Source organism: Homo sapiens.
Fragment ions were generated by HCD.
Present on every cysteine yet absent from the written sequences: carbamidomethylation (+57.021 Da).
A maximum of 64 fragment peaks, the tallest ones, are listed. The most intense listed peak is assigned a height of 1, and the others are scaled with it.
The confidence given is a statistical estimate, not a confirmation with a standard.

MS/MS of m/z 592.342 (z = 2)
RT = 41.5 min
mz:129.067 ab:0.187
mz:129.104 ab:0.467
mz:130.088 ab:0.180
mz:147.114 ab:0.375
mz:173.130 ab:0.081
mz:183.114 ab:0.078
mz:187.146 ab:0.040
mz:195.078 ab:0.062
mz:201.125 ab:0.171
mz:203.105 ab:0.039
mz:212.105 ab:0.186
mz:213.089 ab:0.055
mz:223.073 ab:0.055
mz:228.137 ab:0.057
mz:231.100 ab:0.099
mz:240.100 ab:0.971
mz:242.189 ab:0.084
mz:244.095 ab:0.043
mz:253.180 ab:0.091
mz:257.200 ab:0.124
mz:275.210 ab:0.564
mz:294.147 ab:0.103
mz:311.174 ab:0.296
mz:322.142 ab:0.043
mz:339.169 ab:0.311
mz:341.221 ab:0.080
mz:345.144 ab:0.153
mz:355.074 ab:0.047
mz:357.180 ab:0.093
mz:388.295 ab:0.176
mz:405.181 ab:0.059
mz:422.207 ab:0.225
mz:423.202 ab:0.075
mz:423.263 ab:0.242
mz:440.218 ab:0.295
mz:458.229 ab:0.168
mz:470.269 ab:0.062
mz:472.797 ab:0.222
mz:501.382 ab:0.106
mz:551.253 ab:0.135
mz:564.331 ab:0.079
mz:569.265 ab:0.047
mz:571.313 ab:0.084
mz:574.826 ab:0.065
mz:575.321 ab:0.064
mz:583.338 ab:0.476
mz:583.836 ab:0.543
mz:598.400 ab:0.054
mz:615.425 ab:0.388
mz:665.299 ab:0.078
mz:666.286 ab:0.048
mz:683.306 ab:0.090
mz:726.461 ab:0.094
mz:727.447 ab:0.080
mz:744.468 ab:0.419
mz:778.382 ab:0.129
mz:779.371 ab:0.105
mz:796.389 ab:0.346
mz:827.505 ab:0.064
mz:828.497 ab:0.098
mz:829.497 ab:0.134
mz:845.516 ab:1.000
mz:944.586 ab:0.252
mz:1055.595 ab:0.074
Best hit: (-17.03)-QQVTENLIKK (confident)
Modifications: cyclisation to pyroglutamate on the N-terminus
Theoretical neutral mass: 1182.6608 Da
Cleavages seen: 8 of 9
From protein: BMP/retinoic acid-inducible neural-specific protein 2 (BRINP2, Q9C0B6)
Residues: 132-141
Species: Homo sapiens
Measured neutral mass: 1182.669 Da
Interpreted peaks: 147.114 (y1), 275.210 (y2), 388.295 (y3), 501.382 (y4), 615.425 (y5), 744.468 (y6), 845.516 (y7), 423.263 (y7++), 944.586 (y8), 472.797 (y8++), 240.100 (b2), 339.169 (b3), 440.218 (b4), 569.265 (b5), 683.306 (b6), 796.389 (b7), 129.104 (y1-H2O), 130.088 (y1-NH3), 257.200 (y2-H2O), 598.400 (y5-NH3), 726.461 (y6-H2O), 727.447 (y6-NH3), 827.505 (y7-H2O), 828.497 (y7-NH3), 223.073 (b2-NH3), 322.142 (b3-NH3), 422.207 (b4-H2O), 551.253 (b5-H2O), 665.299 (b6-H2O), 778.382 (b7-H2O), 779.371 (b7-NH3), 212.105 (a2), 311.174 (a3), 583.338 (precursor-H2O++), 173.130 (internal VT-CO), 183.114 (internal VT-H2O), 201.125 (internal VT), 203.105 (internal TE-CO), 213.089 (internal TE-H2O), 228.137 (internal QV), 231.100 (internal TE), 242.189 (internal IK), 244.095 (internal EN), 341.221 (internal NLI), 345.144 (internal TEN), 357.180 (internal ENL), 458.229 (internal QVTE), 470.269 (internal ENLI), 583.836 (precursor-H2O++ M+1)